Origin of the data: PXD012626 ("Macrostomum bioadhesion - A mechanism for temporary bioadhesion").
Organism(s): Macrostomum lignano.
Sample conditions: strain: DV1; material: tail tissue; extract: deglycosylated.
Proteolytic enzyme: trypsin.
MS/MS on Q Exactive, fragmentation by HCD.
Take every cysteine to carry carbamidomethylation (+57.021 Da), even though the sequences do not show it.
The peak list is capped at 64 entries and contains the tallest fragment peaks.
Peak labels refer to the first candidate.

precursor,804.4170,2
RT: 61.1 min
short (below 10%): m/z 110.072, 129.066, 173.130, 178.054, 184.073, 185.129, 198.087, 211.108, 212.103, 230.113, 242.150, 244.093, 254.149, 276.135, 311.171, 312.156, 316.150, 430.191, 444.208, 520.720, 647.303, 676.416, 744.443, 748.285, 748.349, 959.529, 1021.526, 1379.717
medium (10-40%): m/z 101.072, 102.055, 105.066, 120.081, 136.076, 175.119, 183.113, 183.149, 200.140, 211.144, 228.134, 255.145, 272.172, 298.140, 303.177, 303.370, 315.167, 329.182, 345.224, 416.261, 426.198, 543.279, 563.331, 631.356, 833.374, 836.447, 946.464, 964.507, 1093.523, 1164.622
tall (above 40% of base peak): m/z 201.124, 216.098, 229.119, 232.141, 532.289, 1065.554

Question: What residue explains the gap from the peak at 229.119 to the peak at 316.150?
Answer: The residue mass of serine (S) is 87.032, which matches the gap of 87.031.

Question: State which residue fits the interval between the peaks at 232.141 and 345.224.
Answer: The spacing comes out at 113.083. That corresponds to leucine or isoleucine (L/I), residue mass 113.084.

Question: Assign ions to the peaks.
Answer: 175.119 y1, 232.141 y2, 345.224 y3, 416.261 y4, 563.331 y5, 676.416 y6, 836.447 y7, 964.507 y8, 1065.554 y9, 1164.622 y10, 1379.717 y12, 229.119 b2, 316.150 b3, 444.208 b4, 543.279 b5, 211.108 b2-18, 298.140 b3-18, 426.198 b4-18, 201.124 a2, 185.129 int. AL, 198.087 int. SQ-18, 200.140 int. QV-28, 212.103 int. TQ-18, 216.098 int. SQ, 228.134 int. QV, 230.113 int. TQ, 242.150 int. ALG, 311.171 int. ISQ-18, 315.167 int. SQV, 329.182 int. ISQ, 101.072 immonium Q, 120.081 immonium F

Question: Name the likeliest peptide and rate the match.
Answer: DISQVTQCLFALGR
Probability correct: 0.99
Likely co-fragmented peptide: FDGALNVDLTEFQTNLVPYPR (3+, m/z 803.74): 272.172 y2, 532.289 y4, 631.356 y5, 744.443 y6, 959.529 y8